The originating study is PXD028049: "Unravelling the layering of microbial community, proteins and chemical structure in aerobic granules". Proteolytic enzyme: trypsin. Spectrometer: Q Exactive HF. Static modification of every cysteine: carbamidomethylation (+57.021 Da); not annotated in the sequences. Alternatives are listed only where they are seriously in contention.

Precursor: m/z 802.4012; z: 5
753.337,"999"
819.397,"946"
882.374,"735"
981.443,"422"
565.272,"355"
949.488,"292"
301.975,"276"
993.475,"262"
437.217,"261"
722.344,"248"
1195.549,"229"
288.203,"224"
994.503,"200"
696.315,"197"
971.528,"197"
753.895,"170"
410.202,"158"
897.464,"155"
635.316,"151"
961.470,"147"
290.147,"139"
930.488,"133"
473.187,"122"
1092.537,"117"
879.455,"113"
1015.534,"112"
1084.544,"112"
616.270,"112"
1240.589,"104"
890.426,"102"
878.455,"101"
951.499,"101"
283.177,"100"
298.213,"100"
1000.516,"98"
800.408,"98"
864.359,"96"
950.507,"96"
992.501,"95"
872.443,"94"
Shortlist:
* LIAEAMDKVGKEGVITVEDGTGLEDELDVVEGMQFDR (weak)
* LIAEAMDKVGKEGVITVEDGTGLQDELDVVEGMQFDR with an M+1 precursor (very weak)
The evidence is split between these peptides.
Interpreted peaks (first sequence): 290.147 -> y2+ +DR | 437.217 -> y3+ +F | 565.272 -> y4+ +Q | 696.315 -> y5+ +M | 753.337 -> y6+ +G | 882.374 -> y7+ +E | 981.443 -> y8+ +V | 1195.549 -> y10+ +DV | 298.213 -> b3+ +LIA | 872.443 -> b8+ | 971.528 -> b9+ +V | 864.359 -> y7-H2O+ | 473.187 -> int. DELD